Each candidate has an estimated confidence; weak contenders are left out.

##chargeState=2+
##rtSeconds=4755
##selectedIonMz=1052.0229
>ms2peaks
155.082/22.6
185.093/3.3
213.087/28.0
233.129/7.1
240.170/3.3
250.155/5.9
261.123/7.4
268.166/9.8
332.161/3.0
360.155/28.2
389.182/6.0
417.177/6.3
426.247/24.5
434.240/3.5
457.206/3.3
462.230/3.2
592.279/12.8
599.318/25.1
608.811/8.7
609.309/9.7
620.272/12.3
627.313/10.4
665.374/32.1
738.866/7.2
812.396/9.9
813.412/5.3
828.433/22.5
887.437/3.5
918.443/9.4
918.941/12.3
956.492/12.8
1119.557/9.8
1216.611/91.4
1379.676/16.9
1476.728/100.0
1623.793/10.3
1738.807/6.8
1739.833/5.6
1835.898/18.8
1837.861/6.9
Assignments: y4 = 426.25 | y7 +PAA = 665.37 | y8 +Y = 828.43 | y9 +Q = 956.49 | y10 +Y = 1119.56 | y11 +P = 1216.61 | y11++ = 608.81 | y12 +Y = 1379.68 | y13 +P = 1476.73 | y13++ = 738.87 | y14 +F = 1623.79 | y14++ = 812.40 | y15 +D = 1738.81 | y16 +P = 1835.90 | y16++ = 918.44 | b2 +GP = 155.08 | b3 +L = 268.17 | b6 +PDF = 627.31 | b8 +PY = 887.44 | b3-H2O = 250.16 | b5-H2O = 462.23 | b6-H2O = 609.31 | a3 = 240.17 | a6 = 599.32 | int PD-CO = 185.09 | int PD = 213.09 | int PY-CO = 233.13 | int PY = 261.12 | int YPA = 332.16 | int PDF = 360.16 | int PYQ = 389.18 | int PDFP = 457.21 | int PDFPY = 620.27 | y16++ isotope = 918.94
Sequences that fit:
1) GPLPDFPYPYQYPAAPGPR	0.99
PTMs: none; Theoretical neutral mass: 2102.0262 Da; Bond coverage: 12 of 18; Protein: Protein kintoun (DNAAF2, Q9NVR5); Location: 219-237

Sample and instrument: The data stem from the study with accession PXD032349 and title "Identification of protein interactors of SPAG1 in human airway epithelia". The sample was obtained from Homo sapiens. The peptides result from digestion with trypsin. Fragmentation was carried out by HCD, with Q Exactive HF as the instrument.